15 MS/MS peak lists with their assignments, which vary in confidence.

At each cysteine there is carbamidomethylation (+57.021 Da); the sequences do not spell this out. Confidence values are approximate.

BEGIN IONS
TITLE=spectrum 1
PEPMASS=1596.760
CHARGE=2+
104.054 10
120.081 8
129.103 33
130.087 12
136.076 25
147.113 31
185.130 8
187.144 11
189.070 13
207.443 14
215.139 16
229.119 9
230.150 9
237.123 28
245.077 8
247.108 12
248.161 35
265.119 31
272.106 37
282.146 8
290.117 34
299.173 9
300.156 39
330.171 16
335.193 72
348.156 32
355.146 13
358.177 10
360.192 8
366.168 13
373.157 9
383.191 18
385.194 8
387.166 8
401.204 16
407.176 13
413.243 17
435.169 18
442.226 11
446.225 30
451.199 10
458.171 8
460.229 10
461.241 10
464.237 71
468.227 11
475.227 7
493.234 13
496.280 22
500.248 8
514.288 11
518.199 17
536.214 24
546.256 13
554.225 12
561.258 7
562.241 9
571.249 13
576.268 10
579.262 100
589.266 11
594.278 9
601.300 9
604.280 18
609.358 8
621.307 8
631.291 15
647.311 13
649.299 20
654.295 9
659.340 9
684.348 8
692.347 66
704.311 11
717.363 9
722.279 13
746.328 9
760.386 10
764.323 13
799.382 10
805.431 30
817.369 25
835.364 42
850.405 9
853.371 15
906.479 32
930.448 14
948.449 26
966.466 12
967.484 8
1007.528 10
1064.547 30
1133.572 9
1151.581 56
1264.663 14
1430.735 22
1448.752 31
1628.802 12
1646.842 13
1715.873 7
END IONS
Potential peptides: no reliable match
Precursor neutral mass: 3191.505 Da

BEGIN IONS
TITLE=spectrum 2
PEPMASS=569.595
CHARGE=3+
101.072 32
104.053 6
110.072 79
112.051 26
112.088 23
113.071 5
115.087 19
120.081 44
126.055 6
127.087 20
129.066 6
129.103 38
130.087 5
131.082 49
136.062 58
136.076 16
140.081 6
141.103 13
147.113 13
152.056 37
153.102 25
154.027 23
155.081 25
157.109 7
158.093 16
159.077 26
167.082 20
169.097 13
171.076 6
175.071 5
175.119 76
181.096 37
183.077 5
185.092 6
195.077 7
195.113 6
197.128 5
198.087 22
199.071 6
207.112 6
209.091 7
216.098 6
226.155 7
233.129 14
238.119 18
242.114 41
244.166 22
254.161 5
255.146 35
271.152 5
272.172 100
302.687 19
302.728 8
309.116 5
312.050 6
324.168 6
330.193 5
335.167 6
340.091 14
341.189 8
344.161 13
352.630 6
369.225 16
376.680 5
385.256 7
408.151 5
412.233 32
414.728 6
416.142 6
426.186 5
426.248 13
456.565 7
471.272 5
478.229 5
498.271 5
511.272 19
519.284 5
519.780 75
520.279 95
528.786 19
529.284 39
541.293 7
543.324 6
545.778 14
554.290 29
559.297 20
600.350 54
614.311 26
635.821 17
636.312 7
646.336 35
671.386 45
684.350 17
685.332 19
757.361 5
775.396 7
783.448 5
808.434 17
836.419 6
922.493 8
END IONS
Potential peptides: {"SAT[Phospho]PYGQNHAGSAIPR": "90%", "S[Phospho]ATPYGQNHAGSAIPR": "10%"}
PTMs: phosphorylation on T3
Chemical formula: C69H108N23O26P
Precursor neutral mass: 1705.763 Da
Peak assignments (first sequence):
m/z 101.072: imm(Q)
m/z 110.072: imm(H)
m/z 112.088: imm(R-17)
m/z 131.082: a2
m/z 136.076: imm(Y)
m/z 157.109: y1-18
m/z 158.093: y1-17
m/z 159.077: b2
m/z 175.119: y1
m/z 198.087: internal AGS-18
m/z 216.098: internal AGS
m/z 242.114: b3-98
m/z 254.161: y2-18
m/z 255.146: y2-17
m/z 272.172: y2
m/z 340.091: b3
m/z 385.256: y3
m/z 456.565: y13^3
m/z 543.324: y5
m/z 545.778: y11-17^2
m/z 554.290: y11^2
m/z 600.350: y6
m/z 635.821: y12^2
m/z 636.312: y12^2+i
m/z 671.386: y7
m/z 684.350: y13^2
m/z 808.434: y8
m/z 922.493: y9

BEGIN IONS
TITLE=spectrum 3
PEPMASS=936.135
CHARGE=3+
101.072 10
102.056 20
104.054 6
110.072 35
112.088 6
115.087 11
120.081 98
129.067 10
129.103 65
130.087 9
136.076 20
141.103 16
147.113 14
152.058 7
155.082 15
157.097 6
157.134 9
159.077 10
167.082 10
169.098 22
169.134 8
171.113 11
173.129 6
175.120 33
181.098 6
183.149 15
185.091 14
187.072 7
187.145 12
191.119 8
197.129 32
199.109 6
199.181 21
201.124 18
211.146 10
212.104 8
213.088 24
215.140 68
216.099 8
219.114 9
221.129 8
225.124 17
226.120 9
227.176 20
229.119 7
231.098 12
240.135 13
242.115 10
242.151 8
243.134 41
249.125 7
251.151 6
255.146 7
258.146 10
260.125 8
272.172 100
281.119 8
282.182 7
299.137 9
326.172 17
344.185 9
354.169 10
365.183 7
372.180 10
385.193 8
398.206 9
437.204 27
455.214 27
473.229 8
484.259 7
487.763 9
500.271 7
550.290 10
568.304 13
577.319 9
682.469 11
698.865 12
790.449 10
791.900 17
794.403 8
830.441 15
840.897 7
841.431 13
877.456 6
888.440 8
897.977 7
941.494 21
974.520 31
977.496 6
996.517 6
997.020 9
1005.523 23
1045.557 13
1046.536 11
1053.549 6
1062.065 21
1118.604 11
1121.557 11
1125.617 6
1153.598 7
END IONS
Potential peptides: {"EIETLIQSLVGESRPVS[Phospho]VSTGANSPR": "45%", "EIETLIQSLVGESRPVSVSTGANS[Phospho]PR": "30%", "EIETLIQSLVGESRPVSVS[Phospho]TGANSPR": "10%", "EIETLIQSLVGES[Phospho]RPVSVSTGANSPR": "5%"}
Precursor neutral mass: 2805.383 Da
Peak assignments (first sequence):
m/z 101.072: imm(Q)
m/z 102.056: a1
m/z 112.088: imm(R-17)
m/z 175.120: y1
m/z 215.140: a2
m/z 225.124: b2-18
m/z 243.134: b2
m/z 255.146: y2-17
m/z 272.172: y2
m/z 299.137: internal NSP
m/z 344.185: a3
m/z 354.169: b3-18
m/z 372.180: b3
m/z 455.214: b4-18
m/z 473.229: b4
m/z 568.304: b5-18
m/z 577.319: y12-98^2
m/z 698.865: y14-98^2
m/z 791.900: y16-98^2
m/z 840.897: y16^2
m/z 841.431: y17-98^2
m/z 888.440: y9
m/z 897.977: y18-98^2
m/z 941.494: y19-98^2
m/z 1005.523: y20-98^2
m/z 1062.065: y21-98^2
m/z 1118.604: b22-98^2
m/z 1153.598: y12-98

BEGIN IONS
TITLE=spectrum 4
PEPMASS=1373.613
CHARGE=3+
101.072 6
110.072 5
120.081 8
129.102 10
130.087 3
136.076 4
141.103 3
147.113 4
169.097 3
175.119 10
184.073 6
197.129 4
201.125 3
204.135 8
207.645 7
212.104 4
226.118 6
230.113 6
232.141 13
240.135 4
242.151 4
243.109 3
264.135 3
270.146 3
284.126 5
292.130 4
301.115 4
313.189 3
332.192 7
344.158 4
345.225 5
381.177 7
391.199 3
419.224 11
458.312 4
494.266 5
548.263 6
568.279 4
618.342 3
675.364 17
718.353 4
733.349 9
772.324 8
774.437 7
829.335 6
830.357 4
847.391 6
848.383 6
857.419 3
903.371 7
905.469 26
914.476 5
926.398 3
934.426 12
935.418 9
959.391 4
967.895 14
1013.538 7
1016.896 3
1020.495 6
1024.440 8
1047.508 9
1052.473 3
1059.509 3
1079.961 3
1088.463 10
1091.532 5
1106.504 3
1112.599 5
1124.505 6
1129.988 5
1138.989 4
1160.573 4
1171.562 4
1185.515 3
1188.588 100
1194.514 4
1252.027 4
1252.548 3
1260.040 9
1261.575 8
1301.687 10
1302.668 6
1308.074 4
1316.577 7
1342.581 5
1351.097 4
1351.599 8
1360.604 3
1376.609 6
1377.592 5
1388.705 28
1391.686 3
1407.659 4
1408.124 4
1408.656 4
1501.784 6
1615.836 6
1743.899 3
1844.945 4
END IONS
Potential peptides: no peptide assigned
Precursor neutral mass: 4117.817 Da

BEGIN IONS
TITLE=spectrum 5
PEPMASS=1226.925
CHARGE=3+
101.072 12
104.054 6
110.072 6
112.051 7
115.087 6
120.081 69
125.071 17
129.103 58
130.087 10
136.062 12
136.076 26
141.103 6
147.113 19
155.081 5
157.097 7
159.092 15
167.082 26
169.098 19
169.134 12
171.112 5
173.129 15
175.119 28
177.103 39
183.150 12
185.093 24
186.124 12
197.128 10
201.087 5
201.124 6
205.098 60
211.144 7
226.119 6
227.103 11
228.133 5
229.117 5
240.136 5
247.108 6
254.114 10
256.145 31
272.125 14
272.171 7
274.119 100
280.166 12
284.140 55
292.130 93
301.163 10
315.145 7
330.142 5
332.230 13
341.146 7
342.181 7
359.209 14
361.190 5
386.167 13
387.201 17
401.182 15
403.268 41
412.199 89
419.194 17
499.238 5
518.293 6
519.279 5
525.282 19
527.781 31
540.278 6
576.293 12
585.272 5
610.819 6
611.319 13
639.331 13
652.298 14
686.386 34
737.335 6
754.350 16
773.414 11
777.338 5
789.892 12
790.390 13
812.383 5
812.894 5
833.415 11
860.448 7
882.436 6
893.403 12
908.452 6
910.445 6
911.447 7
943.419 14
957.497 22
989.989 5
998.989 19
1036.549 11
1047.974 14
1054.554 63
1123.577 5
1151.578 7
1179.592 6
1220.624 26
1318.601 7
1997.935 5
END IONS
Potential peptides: unidentified
Precursor neutral mass: 3677.753 Da

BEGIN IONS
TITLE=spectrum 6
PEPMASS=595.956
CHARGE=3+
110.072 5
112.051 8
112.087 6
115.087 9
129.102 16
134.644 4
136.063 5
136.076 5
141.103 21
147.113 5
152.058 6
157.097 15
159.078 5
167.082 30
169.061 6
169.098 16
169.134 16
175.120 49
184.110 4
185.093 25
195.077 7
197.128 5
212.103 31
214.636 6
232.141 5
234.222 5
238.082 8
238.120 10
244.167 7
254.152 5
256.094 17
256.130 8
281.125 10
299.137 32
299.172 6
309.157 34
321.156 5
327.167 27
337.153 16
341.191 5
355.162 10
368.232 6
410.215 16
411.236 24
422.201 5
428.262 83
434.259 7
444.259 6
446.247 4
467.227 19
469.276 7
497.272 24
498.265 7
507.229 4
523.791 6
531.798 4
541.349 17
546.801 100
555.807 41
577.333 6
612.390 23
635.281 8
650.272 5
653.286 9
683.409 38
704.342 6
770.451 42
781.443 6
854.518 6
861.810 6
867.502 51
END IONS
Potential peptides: {"EGSVPNS[Phospho]PAPSAALPVGR": "75%", "EGS[Phospho]VPNSPAPSAALPVGR": "25%"}
Precursor neutral mass: 1784.846 Da
Peak assignments (first sequence):
m/z 112.087: imm(R-17)
m/z 159.078: a2
m/z 169.061: b2-18
m/z 175.120: y1
m/z 214.636: y4^2
m/z 232.141: y2
m/z 238.120: internal APS-18
m/z 254.152: internal PVG
m/z 256.094: b3-18
m/z 256.130: internal APS
m/z 327.167: internal APSA
m/z 355.162: b4-18
m/z 411.236: y4-17
m/z 428.262: y4
m/z 434.259: y9^2
m/z 541.349: y5
m/z 612.390: y6
m/z 653.286: b7-98
m/z 683.409: y7
m/z 770.451: y8
m/z 867.502: y9

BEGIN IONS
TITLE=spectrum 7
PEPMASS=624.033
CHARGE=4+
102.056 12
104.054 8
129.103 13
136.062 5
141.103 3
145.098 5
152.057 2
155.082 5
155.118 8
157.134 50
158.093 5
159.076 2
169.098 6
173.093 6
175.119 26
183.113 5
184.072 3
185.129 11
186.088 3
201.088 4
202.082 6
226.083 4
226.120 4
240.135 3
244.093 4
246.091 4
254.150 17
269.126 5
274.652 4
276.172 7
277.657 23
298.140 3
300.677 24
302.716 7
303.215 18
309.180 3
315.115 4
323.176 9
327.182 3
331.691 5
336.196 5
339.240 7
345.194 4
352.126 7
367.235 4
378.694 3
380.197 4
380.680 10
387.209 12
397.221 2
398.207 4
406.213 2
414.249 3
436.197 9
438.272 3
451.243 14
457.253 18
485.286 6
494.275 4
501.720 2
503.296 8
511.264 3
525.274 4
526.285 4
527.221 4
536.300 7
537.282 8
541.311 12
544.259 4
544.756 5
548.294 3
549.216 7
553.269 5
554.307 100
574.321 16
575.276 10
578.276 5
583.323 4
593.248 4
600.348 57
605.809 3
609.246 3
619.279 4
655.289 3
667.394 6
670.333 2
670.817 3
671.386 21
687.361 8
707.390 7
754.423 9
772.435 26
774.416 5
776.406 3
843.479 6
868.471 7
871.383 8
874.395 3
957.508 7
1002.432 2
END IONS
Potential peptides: none found
Precursor neutral mass: 2492.103 Da

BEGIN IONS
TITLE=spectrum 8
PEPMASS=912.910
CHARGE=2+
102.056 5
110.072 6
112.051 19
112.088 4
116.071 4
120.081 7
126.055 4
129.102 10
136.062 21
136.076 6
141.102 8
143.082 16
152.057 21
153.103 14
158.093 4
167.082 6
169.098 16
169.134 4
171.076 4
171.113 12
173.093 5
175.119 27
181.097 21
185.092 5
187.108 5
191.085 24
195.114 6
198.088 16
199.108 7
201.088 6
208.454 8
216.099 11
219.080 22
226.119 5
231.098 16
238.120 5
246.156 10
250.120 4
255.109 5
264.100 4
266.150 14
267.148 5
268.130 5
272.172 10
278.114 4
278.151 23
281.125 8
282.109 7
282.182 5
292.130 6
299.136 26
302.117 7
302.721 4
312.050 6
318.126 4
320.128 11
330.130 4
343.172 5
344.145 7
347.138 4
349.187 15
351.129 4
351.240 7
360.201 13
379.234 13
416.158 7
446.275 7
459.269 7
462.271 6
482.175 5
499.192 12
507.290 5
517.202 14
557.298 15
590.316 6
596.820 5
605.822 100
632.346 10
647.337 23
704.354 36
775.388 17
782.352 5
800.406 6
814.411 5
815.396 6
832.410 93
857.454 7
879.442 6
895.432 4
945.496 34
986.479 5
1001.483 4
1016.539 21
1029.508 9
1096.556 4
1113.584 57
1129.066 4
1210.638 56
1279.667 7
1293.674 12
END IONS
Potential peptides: {"SMTNT[Phospho]PPALGAGGMVNAR": "95%"}
PTMs: phosphorylation on T5
Chemical formula: C71H122N23O27PS2
Precursor neutral mass: 1823.805 Da
Peak assignments:
m/z 112.088: imm(R-17)
m/z 141.102: internal PA-28
m/z 158.093: y1-17
m/z 169.098: internal PA
m/z 171.113: internal LG
m/z 175.119: y1
m/z 191.085: a2
m/z 195.114: internal PP
m/z 198.088: internal TN-18
m/z 216.099: internal TN
m/z 219.080: b2
m/z 246.156: y2
m/z 266.150: internal PPA
m/z 282.182: internal PAL
m/z 292.130: a3
m/z 302.117: b3-18
m/z 320.128: b3
m/z 343.172: y3-17
m/z 347.138: internal MTN
m/z 360.201: y3
m/z 379.234: internal PPAL
m/z 416.158: b4-18
m/z 459.269: y4
m/z 507.290: internal PPALGA
m/z 517.202: b5-98
m/z 557.298: y12^2
m/z 590.316: y5
m/z 605.822: y13^2
m/z 647.337: y6
m/z 704.354: y7
m/z 775.388: y8
m/z 782.352: b8-98
m/z 832.410: y9
m/z 895.432: b9-98
m/z 945.496: y10
m/z 1016.539: y11
m/z 1096.556: y12-17
m/z 1113.584: y12
m/z 1210.638: y13
m/z 1293.674: y14-98

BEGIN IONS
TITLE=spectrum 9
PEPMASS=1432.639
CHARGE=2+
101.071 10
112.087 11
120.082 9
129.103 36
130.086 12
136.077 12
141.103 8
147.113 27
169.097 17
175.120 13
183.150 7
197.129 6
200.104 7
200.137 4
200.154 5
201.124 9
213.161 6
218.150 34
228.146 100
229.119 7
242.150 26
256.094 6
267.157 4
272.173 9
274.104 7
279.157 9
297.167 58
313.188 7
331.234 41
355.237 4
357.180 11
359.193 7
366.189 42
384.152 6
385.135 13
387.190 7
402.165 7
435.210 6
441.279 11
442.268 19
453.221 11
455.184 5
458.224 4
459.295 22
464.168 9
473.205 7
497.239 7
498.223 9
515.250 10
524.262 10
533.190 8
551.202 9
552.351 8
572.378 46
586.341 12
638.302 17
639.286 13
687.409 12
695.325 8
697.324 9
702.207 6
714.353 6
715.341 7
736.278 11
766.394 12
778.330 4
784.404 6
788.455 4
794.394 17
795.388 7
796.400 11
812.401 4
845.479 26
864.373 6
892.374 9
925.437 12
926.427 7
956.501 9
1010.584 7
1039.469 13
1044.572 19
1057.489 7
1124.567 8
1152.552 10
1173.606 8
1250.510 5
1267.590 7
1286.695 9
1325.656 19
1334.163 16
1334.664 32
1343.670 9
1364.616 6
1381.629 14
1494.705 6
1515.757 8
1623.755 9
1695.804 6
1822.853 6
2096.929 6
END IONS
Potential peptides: unassigned
Precursor neutral mass: 2863.263 Da

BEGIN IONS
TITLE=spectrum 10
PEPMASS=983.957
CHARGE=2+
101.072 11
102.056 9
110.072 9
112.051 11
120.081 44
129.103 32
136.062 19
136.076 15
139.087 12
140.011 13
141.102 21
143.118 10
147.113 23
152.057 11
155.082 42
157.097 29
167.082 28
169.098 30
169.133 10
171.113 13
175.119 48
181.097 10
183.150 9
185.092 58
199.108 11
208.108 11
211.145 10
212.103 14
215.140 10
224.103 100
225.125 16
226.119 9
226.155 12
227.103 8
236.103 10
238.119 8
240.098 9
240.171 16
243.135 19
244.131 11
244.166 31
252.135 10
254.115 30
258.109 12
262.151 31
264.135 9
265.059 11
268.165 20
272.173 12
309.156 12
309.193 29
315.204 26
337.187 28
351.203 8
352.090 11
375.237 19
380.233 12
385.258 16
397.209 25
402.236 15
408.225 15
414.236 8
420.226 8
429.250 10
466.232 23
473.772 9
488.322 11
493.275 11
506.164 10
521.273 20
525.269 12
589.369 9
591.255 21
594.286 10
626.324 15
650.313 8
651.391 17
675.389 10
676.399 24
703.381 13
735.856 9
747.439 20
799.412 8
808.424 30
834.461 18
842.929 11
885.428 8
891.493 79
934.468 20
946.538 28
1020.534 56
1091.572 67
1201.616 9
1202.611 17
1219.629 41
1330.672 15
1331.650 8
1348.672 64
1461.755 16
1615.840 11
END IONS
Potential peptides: {"SPS[Phospho]PGIEQAEGSASTLLSR": "95%", "S[Phospho]PSPGIEQAEGSASTLLSR": "5%"}
PTMs: phosphorylation on S3
Chemical formula: C78H132N23O34P
Precursor neutral mass: 1965.899 Da
Peak assignments (first sequence):
m/z 101.072: imm(Q)
m/z 102.056: imm(E)
m/z 143.118: internal GI-28
m/z 155.082: internal PG
m/z 157.097: a2
m/z 167.082: b2-18
m/z 171.113: internal GI
m/z 175.119: y1
m/z 185.092: b2
m/z 215.140: internal TL
m/z 225.125: internal IE-18
m/z 240.098: internal EQ-18
m/z 243.135: internal IE
m/z 254.115: b3-98
m/z 258.109: internal EQ
m/z 262.151: y2
m/z 265.059: internal PS[Phospho]
m/z 268.165: internal PGI
m/z 352.090: b3
m/z 375.237: y3
m/z 397.209: internal PGIE
m/z 488.322: y4
m/z 506.164: b5
m/z 521.273: b6-98
m/z 525.269: internal PGIEQ
m/z 589.369: y5
m/z 650.313: b7-98
m/z 676.399: y6
m/z 747.439: y7
m/z 799.412: y16-18^2
m/z 808.424: y16^2
m/z 834.461: y8
m/z 842.929: y17-98^2
m/z 891.493: y9
m/z 1020.534: y10
m/z 1091.572: y11
m/z 1201.616: y12-18
m/z 1202.611: y12-17
m/z 1219.629: y12
m/z 1330.672: y13-18
m/z 1331.650: y13-17
m/z 1348.672: y13
m/z 1461.755: y14
m/z 1615.840: y16

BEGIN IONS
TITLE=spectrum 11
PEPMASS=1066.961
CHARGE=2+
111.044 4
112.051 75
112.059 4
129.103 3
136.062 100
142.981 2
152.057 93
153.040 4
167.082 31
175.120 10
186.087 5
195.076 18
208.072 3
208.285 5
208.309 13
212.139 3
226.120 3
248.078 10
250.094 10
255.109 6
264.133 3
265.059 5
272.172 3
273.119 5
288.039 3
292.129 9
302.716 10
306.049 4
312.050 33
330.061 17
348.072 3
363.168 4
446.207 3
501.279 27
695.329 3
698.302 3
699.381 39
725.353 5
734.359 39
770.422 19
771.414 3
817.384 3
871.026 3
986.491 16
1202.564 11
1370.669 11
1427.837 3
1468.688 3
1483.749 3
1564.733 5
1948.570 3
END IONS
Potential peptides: {"ANSEPS[Phospho]PPATDSEAPTPQTR": "98%"}
PTMs: phosphorylation on S6
Chemical formula: C84H134N25O38P
Precursor neutral mass: 2131.907 Da
Peak assignments:
m/z 175.120: y1
m/z 186.087: b2
m/z 255.109: b3-18
m/z 273.119: b3
m/z 501.279: y4
m/z 699.381: y6
m/z 725.353: y14-18^2
m/z 734.359: y14^2
m/z 770.422: y7
m/z 771.414: y7+i
m/z 986.491: y9
m/z 1202.564: y11
m/z 1370.669: y13

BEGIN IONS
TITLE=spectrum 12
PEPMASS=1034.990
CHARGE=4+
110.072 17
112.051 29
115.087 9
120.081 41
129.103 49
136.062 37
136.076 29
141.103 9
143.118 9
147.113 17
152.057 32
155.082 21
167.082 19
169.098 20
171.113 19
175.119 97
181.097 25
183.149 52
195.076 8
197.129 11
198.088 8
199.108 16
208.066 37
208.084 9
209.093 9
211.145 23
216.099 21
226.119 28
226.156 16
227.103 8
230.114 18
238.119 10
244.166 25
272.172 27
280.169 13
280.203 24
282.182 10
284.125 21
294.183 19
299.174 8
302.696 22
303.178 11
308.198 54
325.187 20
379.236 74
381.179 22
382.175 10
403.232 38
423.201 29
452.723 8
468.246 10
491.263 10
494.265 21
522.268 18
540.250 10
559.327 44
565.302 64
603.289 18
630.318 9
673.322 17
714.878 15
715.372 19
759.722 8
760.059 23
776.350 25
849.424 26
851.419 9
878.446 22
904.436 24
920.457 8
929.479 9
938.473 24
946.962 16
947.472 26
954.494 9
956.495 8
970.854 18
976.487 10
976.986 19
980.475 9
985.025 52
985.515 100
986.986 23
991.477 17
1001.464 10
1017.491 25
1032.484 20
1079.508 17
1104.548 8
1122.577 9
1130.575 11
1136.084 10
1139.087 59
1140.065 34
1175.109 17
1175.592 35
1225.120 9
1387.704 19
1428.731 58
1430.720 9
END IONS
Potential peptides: no reliable match
Precursor neutral mass: 4135.931 Da

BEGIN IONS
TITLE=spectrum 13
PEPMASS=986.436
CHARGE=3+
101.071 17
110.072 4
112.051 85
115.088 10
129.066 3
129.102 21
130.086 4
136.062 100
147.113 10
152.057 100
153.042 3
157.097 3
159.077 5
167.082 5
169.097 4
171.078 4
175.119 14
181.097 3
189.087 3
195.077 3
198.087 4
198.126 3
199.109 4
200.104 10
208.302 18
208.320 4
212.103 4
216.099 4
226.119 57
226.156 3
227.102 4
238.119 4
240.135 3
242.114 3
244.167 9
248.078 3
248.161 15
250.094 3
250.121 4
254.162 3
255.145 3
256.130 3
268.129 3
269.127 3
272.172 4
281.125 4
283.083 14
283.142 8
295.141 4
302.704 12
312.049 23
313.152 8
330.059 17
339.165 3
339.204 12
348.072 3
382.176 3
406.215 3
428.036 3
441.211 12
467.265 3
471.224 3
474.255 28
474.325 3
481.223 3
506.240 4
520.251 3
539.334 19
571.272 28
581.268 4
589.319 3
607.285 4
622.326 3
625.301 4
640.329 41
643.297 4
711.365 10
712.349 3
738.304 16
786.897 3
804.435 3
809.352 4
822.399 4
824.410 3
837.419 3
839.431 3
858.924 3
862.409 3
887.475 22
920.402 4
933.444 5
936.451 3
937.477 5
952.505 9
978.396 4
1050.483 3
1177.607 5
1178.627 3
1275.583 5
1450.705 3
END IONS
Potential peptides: unidentified
Precursor neutral mass: 2956.286 Da

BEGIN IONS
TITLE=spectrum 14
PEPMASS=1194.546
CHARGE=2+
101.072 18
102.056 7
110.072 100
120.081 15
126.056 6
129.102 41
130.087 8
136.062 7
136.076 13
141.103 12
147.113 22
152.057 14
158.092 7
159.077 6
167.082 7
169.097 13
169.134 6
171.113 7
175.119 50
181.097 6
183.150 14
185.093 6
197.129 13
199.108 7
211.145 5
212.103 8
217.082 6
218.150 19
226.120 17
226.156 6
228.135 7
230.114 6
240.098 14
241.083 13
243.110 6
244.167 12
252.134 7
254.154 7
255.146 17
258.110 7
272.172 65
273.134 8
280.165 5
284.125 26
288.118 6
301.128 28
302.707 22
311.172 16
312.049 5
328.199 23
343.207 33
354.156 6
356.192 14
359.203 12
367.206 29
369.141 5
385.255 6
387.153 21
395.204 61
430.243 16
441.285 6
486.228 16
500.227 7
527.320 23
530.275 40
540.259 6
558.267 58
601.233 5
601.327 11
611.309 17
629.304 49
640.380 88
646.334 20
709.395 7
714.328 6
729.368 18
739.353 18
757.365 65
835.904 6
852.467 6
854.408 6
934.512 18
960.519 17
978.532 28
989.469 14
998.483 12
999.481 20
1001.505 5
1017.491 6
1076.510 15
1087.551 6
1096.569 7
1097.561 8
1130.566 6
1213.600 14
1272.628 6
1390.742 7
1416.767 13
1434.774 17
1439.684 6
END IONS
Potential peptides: not identified
Precursor neutral mass: 2387.077 Da

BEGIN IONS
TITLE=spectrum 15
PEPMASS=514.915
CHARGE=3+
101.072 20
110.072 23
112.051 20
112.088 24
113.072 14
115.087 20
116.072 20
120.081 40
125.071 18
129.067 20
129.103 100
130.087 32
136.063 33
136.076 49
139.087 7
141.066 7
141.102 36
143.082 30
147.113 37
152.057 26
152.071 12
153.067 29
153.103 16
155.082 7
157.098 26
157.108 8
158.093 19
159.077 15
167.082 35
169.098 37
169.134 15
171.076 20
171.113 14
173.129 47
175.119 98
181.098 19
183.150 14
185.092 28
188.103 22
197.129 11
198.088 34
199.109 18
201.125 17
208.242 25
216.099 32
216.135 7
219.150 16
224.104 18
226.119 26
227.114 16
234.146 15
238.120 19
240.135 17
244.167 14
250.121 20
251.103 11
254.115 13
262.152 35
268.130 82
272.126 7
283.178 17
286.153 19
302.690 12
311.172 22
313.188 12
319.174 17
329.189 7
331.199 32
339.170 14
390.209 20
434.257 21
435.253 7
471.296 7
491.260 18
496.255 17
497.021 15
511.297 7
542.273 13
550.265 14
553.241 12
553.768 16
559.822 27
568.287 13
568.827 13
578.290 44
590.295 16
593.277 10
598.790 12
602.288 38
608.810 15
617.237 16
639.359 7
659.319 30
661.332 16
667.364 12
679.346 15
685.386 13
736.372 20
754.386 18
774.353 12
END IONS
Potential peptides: {"STRPGS[Phospho]VSLSTAGSR": "30%", "S[Phospho]TRPGSVSLSTAGSR": "30%", "STRPGSVS[Phospho]LSTAGSR": "25%", "ST[Phospho]RPGSVSLSTAGSR": "10%"}
Precursor neutral mass: 1541.723 Da
Peak assignments (first sequence):
m/z 112.088: imm(R-17)
m/z 157.108: y1-18
m/z 158.093: y1-17
m/z 171.076: b2-18
m/z 175.119: y1
m/z 262.152: y2
m/z 319.174: y3
m/z 390.209: y4
m/z 491.260: y5
m/z 568.287: b6-98
m/z 578.290: y6
m/z 754.386: b8-98

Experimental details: Sample organism: Neurospora crassa. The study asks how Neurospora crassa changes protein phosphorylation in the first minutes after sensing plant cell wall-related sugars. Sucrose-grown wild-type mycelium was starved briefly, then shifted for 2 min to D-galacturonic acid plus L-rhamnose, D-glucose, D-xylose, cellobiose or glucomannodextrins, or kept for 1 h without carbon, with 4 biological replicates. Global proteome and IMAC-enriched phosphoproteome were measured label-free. MS used: Q Exactive.